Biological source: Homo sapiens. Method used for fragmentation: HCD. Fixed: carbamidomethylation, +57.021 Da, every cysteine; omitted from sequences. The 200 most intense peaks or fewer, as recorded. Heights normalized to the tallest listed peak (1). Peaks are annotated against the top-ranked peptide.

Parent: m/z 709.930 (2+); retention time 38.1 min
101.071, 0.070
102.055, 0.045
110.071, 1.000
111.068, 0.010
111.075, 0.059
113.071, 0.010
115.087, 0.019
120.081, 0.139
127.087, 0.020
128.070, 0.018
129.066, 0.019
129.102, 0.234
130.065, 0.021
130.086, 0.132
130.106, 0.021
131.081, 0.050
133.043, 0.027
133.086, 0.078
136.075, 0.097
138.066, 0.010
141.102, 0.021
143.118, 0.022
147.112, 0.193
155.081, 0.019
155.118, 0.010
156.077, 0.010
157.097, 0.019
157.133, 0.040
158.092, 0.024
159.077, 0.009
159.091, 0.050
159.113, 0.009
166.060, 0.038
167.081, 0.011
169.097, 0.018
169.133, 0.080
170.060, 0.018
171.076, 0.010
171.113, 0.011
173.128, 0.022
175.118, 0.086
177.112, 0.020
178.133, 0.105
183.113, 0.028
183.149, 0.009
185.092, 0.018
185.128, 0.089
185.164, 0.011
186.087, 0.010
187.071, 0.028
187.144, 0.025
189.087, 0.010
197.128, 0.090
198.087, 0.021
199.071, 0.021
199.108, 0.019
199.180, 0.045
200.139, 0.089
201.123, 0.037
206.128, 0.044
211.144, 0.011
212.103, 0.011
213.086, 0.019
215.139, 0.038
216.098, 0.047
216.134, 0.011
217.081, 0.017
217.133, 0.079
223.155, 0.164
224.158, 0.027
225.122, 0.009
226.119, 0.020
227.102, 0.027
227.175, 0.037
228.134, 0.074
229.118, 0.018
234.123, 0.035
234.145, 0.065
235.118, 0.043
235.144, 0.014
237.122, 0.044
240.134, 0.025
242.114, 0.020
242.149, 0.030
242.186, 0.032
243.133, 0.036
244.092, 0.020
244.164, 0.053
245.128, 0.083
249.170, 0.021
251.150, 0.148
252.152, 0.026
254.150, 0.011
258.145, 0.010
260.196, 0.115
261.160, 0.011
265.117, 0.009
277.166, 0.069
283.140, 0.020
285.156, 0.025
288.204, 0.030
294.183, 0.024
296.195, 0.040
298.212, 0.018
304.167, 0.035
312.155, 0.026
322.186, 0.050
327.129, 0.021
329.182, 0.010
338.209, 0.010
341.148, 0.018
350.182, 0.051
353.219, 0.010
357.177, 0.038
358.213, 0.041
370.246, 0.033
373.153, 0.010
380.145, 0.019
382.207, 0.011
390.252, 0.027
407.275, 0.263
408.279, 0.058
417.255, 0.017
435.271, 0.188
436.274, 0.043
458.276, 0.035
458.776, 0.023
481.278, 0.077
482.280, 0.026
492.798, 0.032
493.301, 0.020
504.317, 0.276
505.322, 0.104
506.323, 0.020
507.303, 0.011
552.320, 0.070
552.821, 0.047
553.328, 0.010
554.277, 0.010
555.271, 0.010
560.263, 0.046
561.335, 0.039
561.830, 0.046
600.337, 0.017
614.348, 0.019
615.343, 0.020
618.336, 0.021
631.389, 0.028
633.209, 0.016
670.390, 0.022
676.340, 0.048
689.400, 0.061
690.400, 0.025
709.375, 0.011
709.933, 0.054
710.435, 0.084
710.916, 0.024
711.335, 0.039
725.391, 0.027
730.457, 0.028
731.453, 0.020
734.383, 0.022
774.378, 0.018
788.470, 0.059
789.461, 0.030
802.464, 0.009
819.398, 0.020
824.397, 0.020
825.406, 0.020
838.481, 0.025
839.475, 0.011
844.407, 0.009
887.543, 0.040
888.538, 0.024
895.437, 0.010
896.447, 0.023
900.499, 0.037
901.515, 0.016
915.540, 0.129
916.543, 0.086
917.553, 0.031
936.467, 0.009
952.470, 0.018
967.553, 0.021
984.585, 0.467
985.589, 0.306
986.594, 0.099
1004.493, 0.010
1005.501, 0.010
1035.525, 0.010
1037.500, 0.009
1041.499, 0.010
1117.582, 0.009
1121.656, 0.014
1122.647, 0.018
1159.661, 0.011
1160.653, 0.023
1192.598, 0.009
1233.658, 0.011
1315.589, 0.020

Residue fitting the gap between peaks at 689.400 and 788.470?
The gap comes to 99.070. The residue that fits is valine (V), residue mass 99.068.

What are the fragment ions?
101.071 = Q immonium, 110.071 = H immonium, 111.075 = H immonium iso1, 120.081 = F immonium, 129.102 = y1-H2O, 130.086 = y1-NH3, 130.106 = y1-H2O iso1, 147.112 = y1, 157.097 = int. VG, 157.133 = a2, 158.092 = int. GQ-CO, 169.133 = int. PV-CO, 185.128 = b2, 186.087 = int. GQ, 197.128 = int. PV, 217.133 = int. PF-CO, 223.155 = int. LH-CO, 224.158 = int. LH-CO iso1, 226.119 = int. QP, 235.118 = int. HP, 242.186 = y2-H2O, 245.128 = int. PF, 251.150 = int. LH, 252.152 = int. LH iso1, 260.196 = y2, 261.160 = int. FL, 283.140 = int. GQP, 285.156 = int. VGQ, 296.195 = int. PVV, 298.212 = b3, 322.186 = int. ALH, 353.219 = int. PVVG, 358.213 = int. PFL, 382.207 = int. VGQP, 407.275 = a4, 408.279 = a4 iso1, 417.255 = b4-H2O, 435.271 = b4, 436.274 = b4 iso1, 458.276 = b9 2+, 458.776 = b9 2+ iso1, 481.278 = int. PVVGQ, 482.280 = int. PVVGQ iso1, 492.798 = y9 2+, 493.301 = y9 2+ iso1, 504.317 = y4, 505.322 = y4 iso1, 506.323 = y4 iso2, 561.335 = y10 2+, 615.343 = y5-NH3, 631.389 = b6, 689.400 = y6, 690.400 = y6 iso1, 709.933 = p 2+, 710.435 = p 2+ iso1, 730.457 = b7, 788.470 = y7, 887.543 = y8, 915.540 = b9, 916.543 = b9 iso1, 917.553 = b9 iso2, 967.553 = y9-NH3, 984.585 = y9, 985.589 = y9 iso1, 986.594 = y9 iso2, 1121.656 = y10, 1159.661 = b11

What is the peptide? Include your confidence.
LALHPVVGQPFLK
Estimated confidence: near certain, 99%

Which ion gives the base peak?
m/z 110.071 represents H immonium, namely the immonium ion of histidine.

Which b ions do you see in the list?
b2, b3, b4, b6, b7, b9 and b11.

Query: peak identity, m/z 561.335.
m/z: 561.335 | Ion: y10 2+ | Description: the last 10 residues (HPVVGQPFLK), charge 2+